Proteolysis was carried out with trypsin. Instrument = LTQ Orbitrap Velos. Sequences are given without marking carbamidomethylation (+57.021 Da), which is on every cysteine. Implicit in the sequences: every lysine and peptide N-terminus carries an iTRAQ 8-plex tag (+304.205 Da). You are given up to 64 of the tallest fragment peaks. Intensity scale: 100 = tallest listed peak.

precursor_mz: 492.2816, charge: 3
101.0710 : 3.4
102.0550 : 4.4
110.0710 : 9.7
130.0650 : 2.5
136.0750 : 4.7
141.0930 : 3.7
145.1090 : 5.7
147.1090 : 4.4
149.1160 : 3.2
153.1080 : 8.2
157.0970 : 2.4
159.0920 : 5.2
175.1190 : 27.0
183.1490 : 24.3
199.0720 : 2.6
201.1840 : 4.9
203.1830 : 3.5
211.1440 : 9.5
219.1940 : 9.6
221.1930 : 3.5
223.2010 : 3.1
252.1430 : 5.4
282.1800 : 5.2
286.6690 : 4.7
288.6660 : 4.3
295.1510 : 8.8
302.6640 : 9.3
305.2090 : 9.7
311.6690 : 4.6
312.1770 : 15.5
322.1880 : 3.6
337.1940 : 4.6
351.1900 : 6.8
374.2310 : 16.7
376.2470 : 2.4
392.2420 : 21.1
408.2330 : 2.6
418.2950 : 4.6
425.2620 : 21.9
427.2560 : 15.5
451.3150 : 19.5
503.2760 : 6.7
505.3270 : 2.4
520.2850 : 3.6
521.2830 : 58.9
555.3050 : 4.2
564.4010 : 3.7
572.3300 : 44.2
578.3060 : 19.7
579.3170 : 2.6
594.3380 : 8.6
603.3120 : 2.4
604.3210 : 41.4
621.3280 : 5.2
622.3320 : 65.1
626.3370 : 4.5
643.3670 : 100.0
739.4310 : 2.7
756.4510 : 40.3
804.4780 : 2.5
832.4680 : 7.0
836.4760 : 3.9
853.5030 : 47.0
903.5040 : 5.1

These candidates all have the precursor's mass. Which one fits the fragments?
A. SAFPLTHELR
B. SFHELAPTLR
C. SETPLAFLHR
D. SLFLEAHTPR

C

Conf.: firm, 99%
Annotation: 175.1190: y(1)+; 312.1770: y(2)+; 425.2620: y(3)+; 572.3300: y(4)+; 286.6690: y(4)++; 643.3670: y(5)+; 322.1880: y(5)++; 756.4510: y(6)+; 853.5030: y(7)+; 427.2560: y(7)++; 392.2420: b(1)+; 521.2830: b(2)+; 622.3320: b(3)+; 832.4680: b(5)+; 903.5040: b(6)+; 295.1510: y(2)-NH3+; 408.2330: y(3)-NH3+; 555.3050: y(4)-NH3+; 626.3370: y(5)-NH3+; 739.4310: y(6)-NH3+; 836.4760: y(7)-NH3+; 503.2760: b(2)-H2O+; 604.3210: b(3)-H2O+; 594.3380: a(3)+; 804.4780: a(5)+; 183.1490: int(PL-CO); 211.1440: int(PL); 282.1800: int(PLA); 102.0550: immonium E; 110.0710: immonium H